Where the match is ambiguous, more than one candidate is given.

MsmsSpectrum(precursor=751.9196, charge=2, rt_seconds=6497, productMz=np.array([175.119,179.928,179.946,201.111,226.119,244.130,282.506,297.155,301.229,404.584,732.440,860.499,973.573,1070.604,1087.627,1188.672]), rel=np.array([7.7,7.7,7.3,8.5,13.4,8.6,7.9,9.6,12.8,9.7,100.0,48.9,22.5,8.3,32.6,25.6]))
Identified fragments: {"y(1)": 175.119, "b(3)-H2O": 226.119, "b(3)": 244.130, "b(4)-H2O": 297.155, "y(6)": 732.440, "y(7)": 860.499, "y(9)-NH3": 1070.604, "y(9)": 1087.627, "y(10)": 1188.672}
Call: AATATNLQPTVLFR - almost certain, 99%
Mods: none
Calculated monoisotopic mass: 1501.8253 Da
Error: -0.4 ppm
Share of listed intensity explained: 77%
Cleavages seen: 6 of 13
Protein match: Putative immunoreactive 43 kDa antigen PG32 (PBR_2501, D8DZE1)
Protein's organism: Segatella baroniae
Measured neutral mass: 1501.825 Da

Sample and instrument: The analysed material came from Segatella baroniae B14. Conditions of this sample: strain: B14; material: cells; medium: M2-B. Cleaved with trypsin. Precursors were fragmented using HCD; instrument: Q Exactive HF.